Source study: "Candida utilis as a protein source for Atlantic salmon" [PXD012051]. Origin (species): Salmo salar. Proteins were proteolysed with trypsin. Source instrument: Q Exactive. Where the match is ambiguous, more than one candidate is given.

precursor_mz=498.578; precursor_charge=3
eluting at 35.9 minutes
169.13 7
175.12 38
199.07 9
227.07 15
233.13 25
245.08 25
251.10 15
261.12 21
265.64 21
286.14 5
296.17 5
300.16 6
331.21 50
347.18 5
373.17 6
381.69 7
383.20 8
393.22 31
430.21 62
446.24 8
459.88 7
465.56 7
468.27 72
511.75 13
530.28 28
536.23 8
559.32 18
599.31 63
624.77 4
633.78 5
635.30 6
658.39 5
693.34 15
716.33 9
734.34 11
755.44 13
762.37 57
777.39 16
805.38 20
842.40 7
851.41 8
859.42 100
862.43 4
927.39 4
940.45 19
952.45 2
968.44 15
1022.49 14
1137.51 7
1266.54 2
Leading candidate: VKEDYPYMHGVR
Chance of being right: 0.99
Alternatives: none found
Mods: none
Elemental formula: C67H100N18O19S
Explained intensity: 67%
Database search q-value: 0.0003
Protein match: Alpha-2-macroglobulin (LOC106580937, A0ABM3DLD8)
Protein's organism: Salmo salar
Ions assigned: 175.12 (y1), 227.07 (int. ED-H2O), 233.13 (int. YP-CO), 245.08 (int. ED), 261.12 (int. YP), 300.16 (y5²⁺), 331.21 (y3), 373.17 (y6-NH3²⁺), 381.69 (y6²⁺), 430.21 (y7²⁺), 465.56 (y11³⁺), 468.27 (y4), 511.75 (y8²⁺), 536.23 (int. KEDY), 599.31 (y5), 624.77 (y10-H2O²⁺), 633.78 (y10²⁺), 635.30 (b5), 762.37 (y6), 842.40 (y7-NH3), 859.42 (y7), 1022.49 (y8), 1137.51 (y9)